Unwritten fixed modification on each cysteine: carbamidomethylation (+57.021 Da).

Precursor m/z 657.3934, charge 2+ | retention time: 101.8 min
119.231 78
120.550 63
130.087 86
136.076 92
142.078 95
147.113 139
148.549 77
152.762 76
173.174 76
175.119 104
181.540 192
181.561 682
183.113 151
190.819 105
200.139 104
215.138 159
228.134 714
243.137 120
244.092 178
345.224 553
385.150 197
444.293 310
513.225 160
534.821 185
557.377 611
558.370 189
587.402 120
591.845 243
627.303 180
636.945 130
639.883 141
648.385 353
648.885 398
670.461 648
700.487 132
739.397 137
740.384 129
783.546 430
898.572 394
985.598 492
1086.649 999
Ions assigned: 1086.649 -> y10+, 228.134 -> b2+, 670.461 -> y6+, 557.377 -> y5+, 345.224 -> y3+, 985.598 -> y9+, 783.546 -> y7+, 648.885 -> precursor-NH3++, 898.572 -> y8+, 648.385 -> precursor-H2O++, 444.293 -> y4+, 591.845 -> y11-H2O++, 534.821 -> y10-H2O++, 627.303 -> b6-NH3+, 513.225 -> b5-H2O+, 739.397 -> b7-H2O+, 740.384 -> b7-NH3+, 175.119 -> y1+, 200.139 -> a2+
Putative peptide: INTSDIILVGLR (prob. 99%)
Formula: C58H104N16O18
Precursor mass error: +0.6 ppm
Backbone bonds with an ion: 9 of 11
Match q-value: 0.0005
Specificity: one end was not made by the enzyme
Order not fixed by the main ion series: I1-N2, G10-L11

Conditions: Sample source (organism): Mus musculus. Sample conditions: strain: immortalized bone-marrow-derived macrophages (iBMDM); material: cells; genotype: wild type; treatment: Pam3CSK4 priming then transfected Kdo2-lipid A (double stimulation); time: 6 h priming then 24 h transfection. The sample was digested using trypsin. These are HCD spectra acquired on LTQ Orbitrap Elite.